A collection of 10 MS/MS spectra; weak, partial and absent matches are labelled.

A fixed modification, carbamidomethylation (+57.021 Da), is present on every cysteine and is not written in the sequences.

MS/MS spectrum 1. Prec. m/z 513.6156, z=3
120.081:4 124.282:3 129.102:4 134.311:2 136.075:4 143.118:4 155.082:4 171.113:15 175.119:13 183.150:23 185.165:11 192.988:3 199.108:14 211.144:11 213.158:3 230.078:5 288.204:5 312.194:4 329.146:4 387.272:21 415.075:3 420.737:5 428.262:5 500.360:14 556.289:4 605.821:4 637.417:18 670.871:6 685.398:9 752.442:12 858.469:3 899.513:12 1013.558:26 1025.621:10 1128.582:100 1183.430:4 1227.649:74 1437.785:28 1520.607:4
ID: TPIVN(deam)NFDHIVIR 0.90; or TPIVNN(deam)FDHIVIR 0.05
Error: -0.2 ppm
Intensity explained: 86%
Protein match: Uncharacterized protein LOC113507609 isoform X1 (LOC113507609, A0A7E5X1H3)
Precursor neutral mass: 1537.825 Da
Residues whose order the peaks leave open: none
Labelled peaks under the best match:
175.12,y1
288.20,y2
387.27,y3
500.36,y4
637.42,y5
752.44,y6
899.51,y7
1013.56,y8
1128.58,y9
1227.65,y10
670.87,y11(2+)
1437.79,y12
199.11,b2
312.19,b3
605.82,y10-NH3(2+)
171.11,a2
183.15,int. PI-CO
185.17,int. IV-CO
211.14,int. PI
213.16,int. IV
230.08,int. N(deam)N
329.15,int. VN(deam)N
120.08,Imm-F

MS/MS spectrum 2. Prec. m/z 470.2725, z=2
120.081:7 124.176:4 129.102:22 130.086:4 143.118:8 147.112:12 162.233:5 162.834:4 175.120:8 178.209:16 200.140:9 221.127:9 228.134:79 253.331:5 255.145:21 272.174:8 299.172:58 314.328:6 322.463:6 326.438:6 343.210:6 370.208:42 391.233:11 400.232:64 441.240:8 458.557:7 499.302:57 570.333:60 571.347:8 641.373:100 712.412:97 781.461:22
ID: (carb)-ALAAAVGAPR 0.90
Error: +0.7 ppm
Intensity explained: 79%
Precursor neutral mass: 938.530 Da
Residues whose order the peaks leave open: A1-L2
Labelled peaks:
175.12,y1
272.17,y2
343.21,y3
400.23,y4
499.30,y5
570.33,y6
641.37,y7
712.41,y8
228.13,b2
299.17,b3
370.21,b4
441.24,b5
255.15,y2-NH3
200.14,a2

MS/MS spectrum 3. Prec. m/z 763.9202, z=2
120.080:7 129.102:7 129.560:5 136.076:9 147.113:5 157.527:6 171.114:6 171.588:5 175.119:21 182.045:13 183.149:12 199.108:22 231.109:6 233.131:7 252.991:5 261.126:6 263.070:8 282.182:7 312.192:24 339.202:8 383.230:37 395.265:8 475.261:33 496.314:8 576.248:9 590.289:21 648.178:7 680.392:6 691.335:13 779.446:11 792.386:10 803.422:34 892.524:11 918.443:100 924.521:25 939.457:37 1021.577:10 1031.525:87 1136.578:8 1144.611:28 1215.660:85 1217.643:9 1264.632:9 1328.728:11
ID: TPIALIN(deam)NIHYTR 0.95
Error: +0.4 ppm
Intensity explained: 61%
Precursor neutral mass: 1525.826 Da
Residues whose order the peaks leave open: T1-P2, N8-T12
Labelled peaks:
175.12,y1
803.42,y6
918.44,y7
1031.53,y8
1144.61,y9
1215.66,y10
1328.73,y11
199.11,b2
312.19,b3
383.23,b4
496.31,b5
171.11,a2
282.18,int. PIA
395.27,int. PIAL
136.08,Imm-Y

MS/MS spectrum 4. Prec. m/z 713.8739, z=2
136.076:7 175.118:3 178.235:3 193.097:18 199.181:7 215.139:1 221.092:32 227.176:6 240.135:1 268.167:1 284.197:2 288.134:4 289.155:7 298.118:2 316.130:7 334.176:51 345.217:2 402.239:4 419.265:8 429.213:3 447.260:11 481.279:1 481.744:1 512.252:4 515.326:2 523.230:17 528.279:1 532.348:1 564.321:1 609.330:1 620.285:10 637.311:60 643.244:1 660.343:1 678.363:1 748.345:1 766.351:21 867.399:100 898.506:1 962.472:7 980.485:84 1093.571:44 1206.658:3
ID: GYLLLTEPW(diox)FR 0.85; or something unlisted 0.15
Error: +2.8 ppm
Intensity explained: 92%
Protein match: Bleomycin hydrolase (LOC113502864, A0A7E5WI75)
Precursor neutral mass: 1425.733 Da
Residues whose order the peaks leave open: G1-Y2, P8-F10
Labelled peaks:
175.12,y1
637.31,y4
766.35,y5
867.40,y6
980.49,y7
1093.57,y8
1206.66,y9
221.09,b2
334.18,b3
447.26,b4
523.23,y3-NH3
620.29,y4-NH3
748.35,y5-H2O
962.47,y7-H2O
481.74,y7-H2O(2+)
193.10,a2
419.27,a4
199.18,int. LL-CO
215.14,int. LT
227.18,int. LL
288.13,int. PW(diox)-CO
316.13,int. PW(diox)
136.08,Imm-Y

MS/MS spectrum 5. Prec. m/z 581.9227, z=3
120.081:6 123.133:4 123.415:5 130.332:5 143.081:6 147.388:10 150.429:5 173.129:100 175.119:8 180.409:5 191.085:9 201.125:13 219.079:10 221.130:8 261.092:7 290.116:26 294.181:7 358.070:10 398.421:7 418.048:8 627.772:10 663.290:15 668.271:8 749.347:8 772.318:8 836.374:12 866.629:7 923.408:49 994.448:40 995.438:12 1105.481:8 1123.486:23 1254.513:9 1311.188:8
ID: SLSMAMEASSDDDTKR 0.99
Error: +0.7 ppm
Intensity explained: 74%
Protein match: Immunoglobulin-binding protein 1 (LOC113496598, A0A7E5VU46)
Precursor neutral mass: 1742.746 Da
Residues whose order the peaks leave open: S1-L2, S3-M4, D11-K15
Labelled peaks:
175.12,y1
749.35,y6
836.37,y7
923.41,y8
994.45,y9
1123.49,y10
1254.51,y11
627.77,y11(2+)
663.29,y12(2+)
772.32,y14(2+)
201.13,b2
1105.48,y10-H2O
173.13,a2
191.09,int. SM-CO
219.08,int. SM
261.09,int. ME
290.12,int. SMA

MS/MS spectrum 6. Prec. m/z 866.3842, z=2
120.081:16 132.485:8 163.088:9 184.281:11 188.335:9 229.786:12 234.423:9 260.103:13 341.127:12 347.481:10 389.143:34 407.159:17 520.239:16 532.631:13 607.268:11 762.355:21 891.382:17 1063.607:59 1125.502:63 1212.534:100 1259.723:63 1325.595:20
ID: (carb)-FSELSSFEHEYGTR 0.40; or something unlisted 0.60
Precursor neutral mass: 1730.754 Da
Labelled peaks:
762.36,y6
891.38,y7
1125.50,y9
1212.53,y10
1325.60,y11
407.16,b3
520.24,b4
607.27,b5
260.10,b2-H2O
389.14,b3-H2O
163.09,a1
120.08,Imm-F

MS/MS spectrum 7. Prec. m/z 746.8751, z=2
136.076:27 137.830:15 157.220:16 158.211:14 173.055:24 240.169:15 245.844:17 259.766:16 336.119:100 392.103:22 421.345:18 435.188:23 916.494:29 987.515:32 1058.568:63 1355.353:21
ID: (carb)-EYVAALYEHLNK 0.40; or something unlisted 0.60
Precursor neutral mass: 1491.736 Da
Labelled peaks:
916.49,y7
987.52,y8
1058.57,y9
173.06,b1
336.12,b2
435.19,b3
136.08,Imm-Y

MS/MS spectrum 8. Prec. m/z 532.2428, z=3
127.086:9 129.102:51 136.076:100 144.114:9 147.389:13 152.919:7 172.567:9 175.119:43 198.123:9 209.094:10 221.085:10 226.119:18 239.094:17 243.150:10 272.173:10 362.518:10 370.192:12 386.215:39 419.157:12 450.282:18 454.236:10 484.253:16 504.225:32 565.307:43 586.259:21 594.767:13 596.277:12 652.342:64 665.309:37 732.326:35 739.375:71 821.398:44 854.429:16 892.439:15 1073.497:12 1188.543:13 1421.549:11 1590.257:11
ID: YDKN(deam)GYNSSDFKR 0.85; or something unlisted 0.15
Error: +0.4 ppm
Intensity explained: 46%
Precursor neutral mass: 1593.707 Da
Residues whose order the peaks leave open: Y1-K3, G5-N7, F11-K12
Labelled peaks:
175.12,y1
450.28,y3
565.31,y4
652.34,y5
739.38,y6
370.19,y6(2+)
1073.50,y9
1188.54,y10
594.77,y10(2+)
586.26,y10-NH3(2+)
136.08,Imm-Y

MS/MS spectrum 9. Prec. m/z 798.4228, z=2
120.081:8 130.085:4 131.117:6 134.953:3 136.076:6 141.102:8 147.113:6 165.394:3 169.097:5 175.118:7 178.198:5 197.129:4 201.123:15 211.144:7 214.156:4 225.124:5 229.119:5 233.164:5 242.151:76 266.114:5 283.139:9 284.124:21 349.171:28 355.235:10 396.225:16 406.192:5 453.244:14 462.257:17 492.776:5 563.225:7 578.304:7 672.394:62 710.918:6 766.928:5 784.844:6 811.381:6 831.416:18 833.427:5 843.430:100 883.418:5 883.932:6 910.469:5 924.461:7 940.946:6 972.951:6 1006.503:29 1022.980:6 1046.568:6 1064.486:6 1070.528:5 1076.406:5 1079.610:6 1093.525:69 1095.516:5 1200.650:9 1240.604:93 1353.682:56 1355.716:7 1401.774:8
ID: LQIFSYPNETLNR with an M+1 precursor 0.90
Intensity explained: 53%
Precursor neutral mass: 1594.831 Da (M+1 peak)
Residues whose order the peaks leave open: L1-Q2, P7-N12
Labelled peaks:
175.12,y1
843.43,y7
1006.50,y8
1093.53,y9
1240.60,y10
1353.68,y11
242.15,b2
355.24,b3
225.12,b2-NH3
214.16,a2
120.08,Imm-F
136.08,Imm-Y

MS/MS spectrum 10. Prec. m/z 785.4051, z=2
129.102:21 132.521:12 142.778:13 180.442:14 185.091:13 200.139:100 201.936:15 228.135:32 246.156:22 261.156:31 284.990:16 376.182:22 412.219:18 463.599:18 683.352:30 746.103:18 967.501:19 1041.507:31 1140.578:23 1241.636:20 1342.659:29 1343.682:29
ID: NLTTVTWAHAVN(deam)NK 0.95; or NLTTVTWAHAVNN(deam)K 0.05
Error: +0.6 ppm
Intensity explained: 65%
Protein match: Protein FAM151B isoform X1 (LOC113497457, A0A7E5VWZ6)
Precursor neutral mass: 1568.796 Da
Residues whose order the peaks leave open: N1-L2, T6-A8, H9-V11, N13-K14
Labelled peaks under the best match:
261.16,y2
376.18,y3
683.35,y6
1041.51,y9
1140.58,y10
1241.64,y11
1342.66,y12
228.14,b2
129.10,y1-H2O
412.22,b4-H2O
200.14,a2

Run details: Species in the dataset: Spodoptera frugiperda and Trichoplusia ni. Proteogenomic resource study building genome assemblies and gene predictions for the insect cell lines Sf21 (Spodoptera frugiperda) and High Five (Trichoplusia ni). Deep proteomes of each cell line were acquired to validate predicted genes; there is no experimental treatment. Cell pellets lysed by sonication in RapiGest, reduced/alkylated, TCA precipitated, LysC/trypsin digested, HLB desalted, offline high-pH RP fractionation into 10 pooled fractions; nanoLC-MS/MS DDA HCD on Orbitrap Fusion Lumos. Proteins were subjected to digestion with trypsin. Fragments with a clear isotope pattern were recalculated as singly charged ions.